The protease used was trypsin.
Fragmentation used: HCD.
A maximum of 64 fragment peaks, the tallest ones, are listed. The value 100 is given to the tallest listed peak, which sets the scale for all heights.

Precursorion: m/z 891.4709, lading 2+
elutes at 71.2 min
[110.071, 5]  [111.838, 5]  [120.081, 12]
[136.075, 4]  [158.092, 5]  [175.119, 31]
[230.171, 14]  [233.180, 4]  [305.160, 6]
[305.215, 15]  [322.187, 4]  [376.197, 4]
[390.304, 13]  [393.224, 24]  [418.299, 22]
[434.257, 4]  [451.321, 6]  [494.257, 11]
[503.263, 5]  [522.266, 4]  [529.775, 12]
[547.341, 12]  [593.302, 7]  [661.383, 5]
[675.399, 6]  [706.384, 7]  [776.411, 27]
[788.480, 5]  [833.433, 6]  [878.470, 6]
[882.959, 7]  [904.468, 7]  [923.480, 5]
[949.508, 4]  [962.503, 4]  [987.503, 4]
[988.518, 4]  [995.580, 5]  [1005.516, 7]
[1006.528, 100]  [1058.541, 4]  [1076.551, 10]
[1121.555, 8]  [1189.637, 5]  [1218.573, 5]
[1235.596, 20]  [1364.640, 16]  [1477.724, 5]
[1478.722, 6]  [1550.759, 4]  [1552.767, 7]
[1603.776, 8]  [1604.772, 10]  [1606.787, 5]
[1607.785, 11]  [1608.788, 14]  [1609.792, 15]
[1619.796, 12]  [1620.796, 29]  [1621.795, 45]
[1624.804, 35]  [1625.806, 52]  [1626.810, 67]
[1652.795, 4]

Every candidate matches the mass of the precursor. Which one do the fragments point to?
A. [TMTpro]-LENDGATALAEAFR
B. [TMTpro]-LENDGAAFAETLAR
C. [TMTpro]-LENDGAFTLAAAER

Option A. How many b and y ions does each candidate match? 21 for A, 13 for B and 13 for C.

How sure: 99%
Peaks accounted for: 1006.528 (y10); 175.119 (y1); 776.411 (b4); 393.224 (y3); 418.299 (b1); 1235.596 (y12); 1364.640 (y13); 305.215 (cleaved tag); 390.304 (a1); 120.081 (immonium F); 547.341 (b2); 1076.551 (b8); 1121.555 (y11); 904.468 (b6); 593.302 (y5); 706.384 (y6); 1005.516 (b7); 882.959 (parent-NH3++); 305.160 (y2-NH3); 878.470 (y8); 833.433 (b5); 1189.637 (b9); 661.383 (b3); 158.092 (y1-NH3); 1218.573 (y12-NH3); 1058.541 (b8-H2O); 988.518 (y10-H2O); 522.266 (y4); 949.508 (y9); 987.503 (b7-H2O); 322.187 (y2); 376.197 (y3-NH3)